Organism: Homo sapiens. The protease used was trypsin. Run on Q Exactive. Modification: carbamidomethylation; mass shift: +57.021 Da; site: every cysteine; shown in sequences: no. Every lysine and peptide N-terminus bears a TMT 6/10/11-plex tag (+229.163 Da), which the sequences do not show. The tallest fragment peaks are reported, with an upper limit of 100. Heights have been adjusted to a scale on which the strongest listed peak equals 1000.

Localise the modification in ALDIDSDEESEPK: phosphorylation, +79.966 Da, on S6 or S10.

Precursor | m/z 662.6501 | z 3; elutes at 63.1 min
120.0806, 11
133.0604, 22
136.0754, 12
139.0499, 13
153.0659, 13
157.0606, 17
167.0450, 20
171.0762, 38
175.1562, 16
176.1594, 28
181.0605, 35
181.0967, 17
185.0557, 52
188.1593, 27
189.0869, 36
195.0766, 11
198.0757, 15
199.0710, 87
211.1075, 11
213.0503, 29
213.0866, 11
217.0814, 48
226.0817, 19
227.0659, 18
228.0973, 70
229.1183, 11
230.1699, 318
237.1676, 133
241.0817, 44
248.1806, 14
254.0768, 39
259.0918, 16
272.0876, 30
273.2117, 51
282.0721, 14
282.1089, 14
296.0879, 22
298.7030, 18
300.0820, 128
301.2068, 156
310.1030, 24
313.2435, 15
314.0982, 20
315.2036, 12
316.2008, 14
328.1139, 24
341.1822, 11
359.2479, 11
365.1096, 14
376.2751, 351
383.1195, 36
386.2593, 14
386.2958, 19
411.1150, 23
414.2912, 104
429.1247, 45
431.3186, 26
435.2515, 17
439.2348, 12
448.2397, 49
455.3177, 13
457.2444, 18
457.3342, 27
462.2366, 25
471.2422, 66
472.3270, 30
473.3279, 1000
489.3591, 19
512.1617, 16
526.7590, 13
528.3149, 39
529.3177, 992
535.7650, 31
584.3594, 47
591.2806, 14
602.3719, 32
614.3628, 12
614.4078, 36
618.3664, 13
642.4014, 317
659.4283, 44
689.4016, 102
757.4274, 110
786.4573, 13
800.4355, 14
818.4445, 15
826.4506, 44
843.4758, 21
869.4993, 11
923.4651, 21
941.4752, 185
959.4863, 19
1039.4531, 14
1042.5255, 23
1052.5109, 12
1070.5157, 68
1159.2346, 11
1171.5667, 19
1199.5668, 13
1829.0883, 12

ALDIDS(+79.97)DEESEPK, modified at S6. y4+ at 689.4016, y5+ at 818.4445 and b7+ at 1039.4531 will fit S6 but will not fit S10.

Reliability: 0.99
Assignments:
473.3279 → y2+
529.3177 → b3+
376.2751 → y1+
230.1699 → cleaved tag
642.4014 → b4+
941.4752 → b7-H3PO4+
301.2068 → b1+
237.1676 → y2++
757.4274 → b5+
414.2912 → b2+
689.4016 → y4+
199.0710 → internal ES-H2O
1070.5157 → b8-H3PO4+
273.2117 → a1+
217.0814 → internal ES
584.3594 → y3-H2O+
241.0817 → internal EE-H2O
826.4506 → b6-H3PO4+
614.4078 → a4+
189.0869 → internal ES-CO
602.3719 → y3+
386.2958 → a2+
259.0918 → internal EE
818.4445 → y5+
1039.4531 → b7+
800.4355 → y5-H2O+
1199.5668 → b9-H3PO4+
455.3177 → y2-H2O+
229.1183 → internal LD
359.2479 → y1-NH3+